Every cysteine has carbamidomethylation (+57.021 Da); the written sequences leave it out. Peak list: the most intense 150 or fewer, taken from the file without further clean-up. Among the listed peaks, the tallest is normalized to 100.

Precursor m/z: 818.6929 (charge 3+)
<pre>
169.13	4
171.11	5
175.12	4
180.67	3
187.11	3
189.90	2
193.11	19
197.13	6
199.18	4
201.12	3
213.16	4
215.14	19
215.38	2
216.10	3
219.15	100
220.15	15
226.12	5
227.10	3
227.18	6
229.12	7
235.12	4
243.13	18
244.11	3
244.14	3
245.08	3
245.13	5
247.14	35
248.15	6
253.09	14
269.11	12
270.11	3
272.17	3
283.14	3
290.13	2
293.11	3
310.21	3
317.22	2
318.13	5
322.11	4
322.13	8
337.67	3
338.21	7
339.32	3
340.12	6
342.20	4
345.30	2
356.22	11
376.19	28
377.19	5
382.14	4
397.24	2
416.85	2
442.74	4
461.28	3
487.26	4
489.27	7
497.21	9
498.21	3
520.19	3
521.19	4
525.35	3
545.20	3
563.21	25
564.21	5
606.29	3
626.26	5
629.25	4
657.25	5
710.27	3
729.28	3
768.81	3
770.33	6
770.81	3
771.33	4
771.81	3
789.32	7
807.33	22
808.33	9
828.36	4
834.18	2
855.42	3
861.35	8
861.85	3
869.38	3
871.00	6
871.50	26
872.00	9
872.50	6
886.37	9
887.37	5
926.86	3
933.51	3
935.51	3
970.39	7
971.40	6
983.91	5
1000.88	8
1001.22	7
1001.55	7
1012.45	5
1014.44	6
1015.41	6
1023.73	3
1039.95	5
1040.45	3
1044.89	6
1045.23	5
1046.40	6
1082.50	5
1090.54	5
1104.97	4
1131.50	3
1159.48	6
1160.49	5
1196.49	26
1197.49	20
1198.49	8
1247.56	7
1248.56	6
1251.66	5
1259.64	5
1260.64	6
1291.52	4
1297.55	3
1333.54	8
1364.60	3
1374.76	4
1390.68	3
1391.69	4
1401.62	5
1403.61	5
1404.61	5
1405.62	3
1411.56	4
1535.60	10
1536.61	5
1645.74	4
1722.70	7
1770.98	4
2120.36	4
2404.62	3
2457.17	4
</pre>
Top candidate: FVELLMWSDHPEYPFHDEY
Posterior probability: 0.90
Calculated mass: 2453.0674 Da
Error: -4.3 ppm
Share of listed intensity explained: 46%
Cleavages seen: 12 of 18
Precursor neutral mass: 2453.057 Da
Stretches of unproven order: F1-V2, S8-D9, P11-E12, H16-Y19
Identified fragments: a2 (219.15), a2 isotope (220.15), b2 (247.14), b2 isotope (248.15), y2-H2O (293.11), SDH-H2O internal (322.11), ELL-H2O internal (338.21), SDH internal (340.12), VEL internal (342.20), ELL internal (356.22), b3 (376.19), b3 isotope (377.19), HDE internal (382.14), a4 (461.28), ELLM internal (487.26), b4 (489.27), PFHD internal (497.21), PFHD internal isotope (498.21), y4-H2O (545.20), y4 (563.21), y4 isotope (564.21), PFHDE internal (626.26), y5 (710.27), y6-H2O (789.32), y6 (807.33), y6 isotope (808.33), y13++ (861.35), y13++ isotope (861.85), y14++ (926.86), y7 (970.39), y7 isotope (971.40), y16++ (1039.95), y16++ isotope (1040.45), y9 (1196.49), y9 isotope (1197.49), y9 2nd isotope (1198.49), y10 (1333.54), y12 (1535.60), y12 isotope (1536.61)

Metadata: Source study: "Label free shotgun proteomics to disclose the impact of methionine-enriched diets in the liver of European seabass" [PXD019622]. organism=Dicentrarchus labrax. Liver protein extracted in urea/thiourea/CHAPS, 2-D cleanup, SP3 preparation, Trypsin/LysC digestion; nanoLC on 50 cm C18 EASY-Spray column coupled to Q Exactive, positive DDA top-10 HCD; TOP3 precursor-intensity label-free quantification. Protease used: trypsin. MS used: Q Exactive.